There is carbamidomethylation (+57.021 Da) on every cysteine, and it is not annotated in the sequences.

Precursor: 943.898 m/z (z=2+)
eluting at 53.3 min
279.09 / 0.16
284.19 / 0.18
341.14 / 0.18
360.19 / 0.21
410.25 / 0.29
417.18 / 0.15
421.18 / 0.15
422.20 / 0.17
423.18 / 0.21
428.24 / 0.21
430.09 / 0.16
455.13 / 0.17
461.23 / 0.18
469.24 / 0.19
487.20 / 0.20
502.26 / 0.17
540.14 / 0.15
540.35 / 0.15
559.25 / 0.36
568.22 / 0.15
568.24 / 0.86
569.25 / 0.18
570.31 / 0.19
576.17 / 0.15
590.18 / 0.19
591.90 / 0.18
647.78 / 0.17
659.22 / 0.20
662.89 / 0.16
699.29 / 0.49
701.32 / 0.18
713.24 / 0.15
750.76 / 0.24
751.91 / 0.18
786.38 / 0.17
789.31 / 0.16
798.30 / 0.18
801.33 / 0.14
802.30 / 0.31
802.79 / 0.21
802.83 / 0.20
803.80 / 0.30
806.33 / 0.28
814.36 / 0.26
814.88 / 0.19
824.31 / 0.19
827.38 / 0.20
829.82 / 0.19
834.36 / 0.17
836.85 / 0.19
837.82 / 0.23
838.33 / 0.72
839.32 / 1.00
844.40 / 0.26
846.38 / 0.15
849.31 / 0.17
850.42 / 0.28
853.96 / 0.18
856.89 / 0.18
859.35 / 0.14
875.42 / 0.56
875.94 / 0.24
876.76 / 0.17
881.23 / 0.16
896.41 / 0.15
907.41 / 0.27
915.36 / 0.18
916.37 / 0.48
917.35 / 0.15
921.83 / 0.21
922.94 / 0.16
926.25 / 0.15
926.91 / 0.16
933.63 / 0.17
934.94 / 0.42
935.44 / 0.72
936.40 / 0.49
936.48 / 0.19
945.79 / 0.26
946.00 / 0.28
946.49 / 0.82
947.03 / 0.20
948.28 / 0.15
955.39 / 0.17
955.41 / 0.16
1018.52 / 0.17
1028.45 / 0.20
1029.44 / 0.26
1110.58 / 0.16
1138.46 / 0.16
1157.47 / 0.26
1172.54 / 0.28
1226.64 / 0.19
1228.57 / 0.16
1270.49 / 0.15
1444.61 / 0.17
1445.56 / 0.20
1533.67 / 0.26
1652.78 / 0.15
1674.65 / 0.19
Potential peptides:
1) LVACDGNEIDTMFMDR, 0.90
Modified residues: only the fixed ones
Formula: C77H123N21O28S3
Calculated mass: 1885.8009 Da
Intensity explained: 15%
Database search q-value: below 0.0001
Order taken from the database: L1-V2, C4-D5, G6-N7, D10-T11, M14-R16
Labelled peaks: 284.19 b3; 421.18 y3; 559.25 b5; 568.24 y4; 699.29 y5; 802.30 y13^2; 837.82 y14^2; 859.35 b8; 915.36 y7; 955.41 b9-NH3; 1028.45 y8; 1157.47 y9; 1674.65 y14

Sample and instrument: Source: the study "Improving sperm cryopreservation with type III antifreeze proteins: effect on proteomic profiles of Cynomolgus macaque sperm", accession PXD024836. Recorded for this sample: organism: Macaca fascicularis; material: sperm. Digest: trypsin. The instrument in this experiment was timsTOF Pro.